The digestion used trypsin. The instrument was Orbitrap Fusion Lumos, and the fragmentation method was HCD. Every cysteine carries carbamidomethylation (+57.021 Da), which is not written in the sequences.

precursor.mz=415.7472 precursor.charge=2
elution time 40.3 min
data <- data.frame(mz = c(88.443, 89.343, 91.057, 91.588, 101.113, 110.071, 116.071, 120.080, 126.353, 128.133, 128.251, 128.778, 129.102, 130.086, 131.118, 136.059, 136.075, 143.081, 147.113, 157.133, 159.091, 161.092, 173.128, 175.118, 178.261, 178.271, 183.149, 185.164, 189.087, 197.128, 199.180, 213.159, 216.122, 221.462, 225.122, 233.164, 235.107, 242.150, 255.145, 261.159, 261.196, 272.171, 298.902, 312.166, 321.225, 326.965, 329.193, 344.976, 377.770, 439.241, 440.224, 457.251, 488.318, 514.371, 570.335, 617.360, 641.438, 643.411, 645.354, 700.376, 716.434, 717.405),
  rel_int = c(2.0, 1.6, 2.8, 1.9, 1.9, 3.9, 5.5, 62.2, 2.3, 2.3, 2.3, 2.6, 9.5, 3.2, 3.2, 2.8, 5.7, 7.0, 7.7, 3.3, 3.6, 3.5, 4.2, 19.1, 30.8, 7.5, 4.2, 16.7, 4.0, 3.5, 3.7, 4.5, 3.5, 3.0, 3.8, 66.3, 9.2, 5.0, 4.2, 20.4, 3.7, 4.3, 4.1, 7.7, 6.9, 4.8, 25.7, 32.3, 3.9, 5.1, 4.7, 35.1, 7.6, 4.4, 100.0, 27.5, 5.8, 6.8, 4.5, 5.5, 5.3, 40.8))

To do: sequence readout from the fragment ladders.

Precursor m/z 415.7472, charge 2+, neutral mass 829.480 Da.

y series read C-terminus first; origin at water plus a proton (19.018):
y1 175.118: +156.100 = R
y2 272.171: +97.053 = P
y3 329.193: +57.022 = G
y4 457.251: +128.058 = Q
y5 570.335: +113.084 = L/I
y6 717.405: +147.070 = F
From the last y ion to the whole peptide (MH+): 113.08 = L/I

Answer: the peptide is LFLQGPR, with calculated mass 829.481 Da. The masses do not tell L from I, so that choice is not read from the ladders.

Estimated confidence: very high, 99%
Marked peaks: 175.118 [y1]; 272.171 [y2]; 329.193 [y3]; 457.251 [y4]; 570.335 [y5]; 717.405 [y6]; 261.159 [b2]; 255.145 [y2-NH3]; 312.166 [y3-NH3]; 439.241 [y4-H2O]; 440.224 [y4-NH3]; 700.376 [y6-NH3]; 233.164 [a2]; 242.150 [internal LQ]; 120.080 [F immonium]